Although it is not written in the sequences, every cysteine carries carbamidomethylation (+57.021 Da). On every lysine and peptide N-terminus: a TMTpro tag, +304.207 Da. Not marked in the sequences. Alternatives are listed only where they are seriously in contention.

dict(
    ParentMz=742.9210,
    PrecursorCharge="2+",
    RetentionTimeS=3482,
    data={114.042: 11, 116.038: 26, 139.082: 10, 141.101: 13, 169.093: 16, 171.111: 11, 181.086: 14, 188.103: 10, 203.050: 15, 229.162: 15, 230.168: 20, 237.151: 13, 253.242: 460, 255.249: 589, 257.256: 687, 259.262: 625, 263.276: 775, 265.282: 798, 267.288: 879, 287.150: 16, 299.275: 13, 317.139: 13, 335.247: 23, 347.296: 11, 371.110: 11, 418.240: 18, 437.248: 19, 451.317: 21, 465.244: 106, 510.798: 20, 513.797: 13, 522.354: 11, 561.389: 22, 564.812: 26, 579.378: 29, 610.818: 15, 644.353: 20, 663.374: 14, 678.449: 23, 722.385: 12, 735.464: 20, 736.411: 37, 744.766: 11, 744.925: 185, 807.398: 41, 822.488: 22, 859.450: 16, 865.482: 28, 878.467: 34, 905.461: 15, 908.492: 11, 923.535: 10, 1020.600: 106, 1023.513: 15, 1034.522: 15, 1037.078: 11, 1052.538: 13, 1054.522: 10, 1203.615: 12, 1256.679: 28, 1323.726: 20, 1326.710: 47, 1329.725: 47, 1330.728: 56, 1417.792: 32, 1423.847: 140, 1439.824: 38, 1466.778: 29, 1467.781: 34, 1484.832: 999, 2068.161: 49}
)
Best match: CPTSGVQK
Posterior probability: 90%
PTMs: only the fixed ones
Molecular formula: C51[13C]14H111N13[15N]4O19S
Calculated mass: 1483.8314 Da
Share of listed intensity explained: 19%
Bonds covered: 7 of 7
Protein's organism: Cricetulus griseus
Stretches of unproven order: none
Ions assigned: 1484.832 precursor; 465.244 b1; 1020.600 y7; 807.398 b5; 579.378 y2; 678.449 y3; 822.488 y5; 451.317 y1; 735.464 y4; 510.798 y7++; 437.248 a1; 1034.522 b7; 923.535 y6

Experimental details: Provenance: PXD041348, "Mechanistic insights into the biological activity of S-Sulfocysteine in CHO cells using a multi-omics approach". Species sampled: Cricetulus griseus. Recorded for this sample: run type: fraction series; strain: CHO-K1 GS; material: cells; extract: tryptic peptides, high pH reversed-phase fraction; fraction: fraction 3. Peptides were produced with trypsin as the protease. MS/MS acquired on timsTOF Pro.